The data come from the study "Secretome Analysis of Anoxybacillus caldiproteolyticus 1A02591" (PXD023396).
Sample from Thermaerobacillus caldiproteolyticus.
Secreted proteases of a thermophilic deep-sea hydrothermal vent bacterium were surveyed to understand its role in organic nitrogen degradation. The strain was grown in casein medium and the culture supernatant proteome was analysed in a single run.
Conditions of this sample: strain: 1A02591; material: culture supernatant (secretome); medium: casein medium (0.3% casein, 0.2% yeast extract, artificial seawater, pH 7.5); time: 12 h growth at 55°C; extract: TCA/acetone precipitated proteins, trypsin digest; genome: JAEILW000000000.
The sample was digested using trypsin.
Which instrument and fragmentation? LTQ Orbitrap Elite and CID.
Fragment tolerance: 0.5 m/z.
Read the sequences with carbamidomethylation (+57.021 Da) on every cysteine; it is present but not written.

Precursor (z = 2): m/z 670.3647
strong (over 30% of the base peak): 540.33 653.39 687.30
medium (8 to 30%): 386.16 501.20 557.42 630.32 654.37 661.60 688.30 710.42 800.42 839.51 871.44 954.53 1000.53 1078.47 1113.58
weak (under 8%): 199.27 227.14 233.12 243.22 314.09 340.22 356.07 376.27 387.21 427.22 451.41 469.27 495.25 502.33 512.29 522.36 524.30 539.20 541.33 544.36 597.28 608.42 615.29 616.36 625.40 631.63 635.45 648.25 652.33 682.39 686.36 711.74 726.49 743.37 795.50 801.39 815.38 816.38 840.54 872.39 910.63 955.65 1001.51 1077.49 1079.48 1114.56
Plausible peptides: {"LILEAIGEDPNR": 0.99}
Elemental formula: C58H98N16O20
Calculated mass: 1338.7143 Da
Precursor error: +0.4 ppm
Explained intensity: 83%
Bonds covered: 8 of 11
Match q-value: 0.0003
Species: Thermaerobacillus caldiproteolyticus
Precursor neutral mass: 1338.715 Da
Order taken from the database: P10-R12
What each peak is: 386.16 is y3 +PNR; 501.20 is y4 +D; 630.32 is y5 +E; 687.30 is y6 +G; 800.42 is y7 +I; 871.44 is y8 +A; 1000.53 is y9 +E; 1113.58 is y10 +L; 557.42 is y10²⁺; 227.14 is b2 +LI; 340.22 is b3 +L; 469.27 is b4 +E; 540.33 is b5 +A; 653.39 is b6 +I; 710.42 is b7 +G; 839.51 is b8 +E; 954.53 is b9 +D; 451.41 is b4-H2O; 522.36 is b5-H2O; 635.45 is b6-H2O; 199.27 is a2; 512.29 is a5; 625.40 is a6; 661.60 is precursor-H2O²⁺; 387.21 is y3 isotope; 502.33 is y4 isotope; 541.33 is b5 isotope; 654.37 is b6 isotope; 688.30 is y6 isotope; 801.39 is y7 isotope; 840.54 is b8 isotope; 872.39 is y8 isotope; 955.65 is b9 isotope; 1001.51 is y9 isotope; 1114.56 is y10 isotope